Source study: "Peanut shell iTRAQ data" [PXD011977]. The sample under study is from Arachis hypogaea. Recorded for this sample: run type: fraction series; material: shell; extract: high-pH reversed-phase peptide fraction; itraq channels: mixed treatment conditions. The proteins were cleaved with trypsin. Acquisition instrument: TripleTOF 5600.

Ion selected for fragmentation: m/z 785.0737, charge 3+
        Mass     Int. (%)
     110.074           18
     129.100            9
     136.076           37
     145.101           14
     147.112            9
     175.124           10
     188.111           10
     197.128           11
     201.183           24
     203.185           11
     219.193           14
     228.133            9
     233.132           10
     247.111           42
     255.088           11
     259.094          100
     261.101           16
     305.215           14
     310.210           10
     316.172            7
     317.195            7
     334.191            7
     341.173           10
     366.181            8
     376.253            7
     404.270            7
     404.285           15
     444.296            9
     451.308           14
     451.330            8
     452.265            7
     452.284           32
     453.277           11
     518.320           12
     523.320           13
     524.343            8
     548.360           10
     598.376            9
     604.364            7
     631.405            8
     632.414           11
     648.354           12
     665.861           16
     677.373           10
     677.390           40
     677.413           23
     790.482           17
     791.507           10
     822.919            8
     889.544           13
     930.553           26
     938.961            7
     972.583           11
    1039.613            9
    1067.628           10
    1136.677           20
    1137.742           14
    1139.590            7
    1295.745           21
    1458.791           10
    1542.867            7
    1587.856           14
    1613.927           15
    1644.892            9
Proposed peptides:
1. [+304.2054]-VNLIGEHIDYEGYSVLPM, near certain, 99%
PTMs: an iTRAQ 8-plex tag on the N-terminus | Formula: C100[13C]7H165N24[15N]O32S | Calculated mass: 2352.1978 Da | Mass error: +0.6 ppm | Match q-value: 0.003 | Cleavage: one end was not made by the enzyme
Ions assigned: 110.074 (H immonium), 136.076 (Y immonium), 247.111 (y2), 310.210 (internal VLP), 404.285 (b1), 518.320 (b2), 631.405 (b3), 648.354 (b9++), 822.919 (b12++), 930.553 (b6), 938.961 (b14-H2O++), 1039.613 (a7), 1067.628 (b7), 1295.745 (b9), 1458.791 (b10), 1587.856 (b11)